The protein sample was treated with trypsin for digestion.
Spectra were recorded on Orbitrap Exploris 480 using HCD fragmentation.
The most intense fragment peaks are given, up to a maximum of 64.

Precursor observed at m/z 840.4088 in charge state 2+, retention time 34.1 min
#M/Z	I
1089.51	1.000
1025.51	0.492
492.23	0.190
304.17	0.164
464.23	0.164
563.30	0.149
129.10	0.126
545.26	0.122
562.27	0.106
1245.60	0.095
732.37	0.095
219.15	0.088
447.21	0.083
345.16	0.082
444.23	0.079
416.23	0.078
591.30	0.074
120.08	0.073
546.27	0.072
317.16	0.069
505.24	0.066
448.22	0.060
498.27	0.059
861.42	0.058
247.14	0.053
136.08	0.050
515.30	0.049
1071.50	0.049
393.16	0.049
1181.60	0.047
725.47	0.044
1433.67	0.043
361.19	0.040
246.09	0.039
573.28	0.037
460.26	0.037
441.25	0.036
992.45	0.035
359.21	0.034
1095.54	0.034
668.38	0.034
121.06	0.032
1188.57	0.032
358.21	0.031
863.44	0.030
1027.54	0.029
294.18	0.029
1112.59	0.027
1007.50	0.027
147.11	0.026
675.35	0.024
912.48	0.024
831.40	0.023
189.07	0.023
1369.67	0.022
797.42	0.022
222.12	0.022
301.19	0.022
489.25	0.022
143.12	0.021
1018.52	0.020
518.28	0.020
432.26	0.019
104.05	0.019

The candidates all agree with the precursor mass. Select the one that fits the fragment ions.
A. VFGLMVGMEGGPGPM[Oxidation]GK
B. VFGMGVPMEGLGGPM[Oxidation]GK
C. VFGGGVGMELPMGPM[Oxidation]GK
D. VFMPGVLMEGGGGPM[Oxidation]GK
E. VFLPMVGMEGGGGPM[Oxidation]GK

B.

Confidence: 99%
What each peak is: 1089.51 -> y11; 1025.51 -> y11-CH4SO; 492.23 -> b5; 304.17 -> b3; 464.23 -> a5; 563.30 -> a6; 129.10 -> y1-H2O; 545.26 -> y11²⁺; 562.27 -> y6; 1245.60 -> y13; 732.37 -> y8; 219.15 -> a2; 345.16 -> internal GMGV; 591.30 -> b6; 120.08 -> immonium F; 505.24 -> y5; 448.22 -> y4; 498.27 -> y6-CH4SO; 861.42 -> y9; 247.14 -> b2; 1071.50 -> y11-H2O; 393.16 -> internal FGMG; 1181.60 -> y13-CH4SO; 1433.67 -> y15; 246.09 -> internal GMG; 573.28 -> b6-H2O; 992.45 -> y10; 668.38 -> y8-CH4SO; 1188.57 -> y12; 147.11 -> y1; 675.35 -> y7; 831.40 -> parent-H2O²⁺; 189.07 -> internal GM; 1369.67 -> y15-CH4SO; 797.42 -> y9-CH4SO; 104.05 -> immonium M